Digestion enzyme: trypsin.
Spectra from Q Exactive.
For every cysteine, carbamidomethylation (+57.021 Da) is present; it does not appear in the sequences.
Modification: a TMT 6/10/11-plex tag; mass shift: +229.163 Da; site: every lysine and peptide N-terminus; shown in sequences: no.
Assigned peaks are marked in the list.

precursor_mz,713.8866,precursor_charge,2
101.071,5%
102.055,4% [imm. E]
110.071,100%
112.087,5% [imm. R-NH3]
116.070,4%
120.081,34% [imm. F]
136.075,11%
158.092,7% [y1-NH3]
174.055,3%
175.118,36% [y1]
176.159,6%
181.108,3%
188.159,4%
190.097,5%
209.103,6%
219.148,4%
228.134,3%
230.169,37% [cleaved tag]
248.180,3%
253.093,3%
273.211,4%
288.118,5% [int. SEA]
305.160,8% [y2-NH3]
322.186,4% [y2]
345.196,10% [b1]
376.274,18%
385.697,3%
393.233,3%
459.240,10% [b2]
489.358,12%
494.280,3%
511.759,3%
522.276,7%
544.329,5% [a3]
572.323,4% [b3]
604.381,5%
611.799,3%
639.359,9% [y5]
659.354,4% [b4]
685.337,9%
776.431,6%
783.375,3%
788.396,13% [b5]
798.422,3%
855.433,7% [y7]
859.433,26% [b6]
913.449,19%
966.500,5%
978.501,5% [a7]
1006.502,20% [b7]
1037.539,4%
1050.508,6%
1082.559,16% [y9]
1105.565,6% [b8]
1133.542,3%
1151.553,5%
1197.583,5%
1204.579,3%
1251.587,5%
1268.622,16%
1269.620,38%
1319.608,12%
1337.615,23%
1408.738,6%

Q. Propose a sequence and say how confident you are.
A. DNLSEAFVFR 90%

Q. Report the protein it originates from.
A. Deoxynucleoside triphosphate triphosphohydrolase SAMHD1 (NEMVEDRAFT_v1g246030, A7SLH5), residues 531 to 540 (other genes whose proteins hold it: 1).

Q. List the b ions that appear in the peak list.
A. b1, b2, b3, b4, b5, b6, b7 and b8.

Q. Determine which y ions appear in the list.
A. y1, y2, y5, y7 and y9.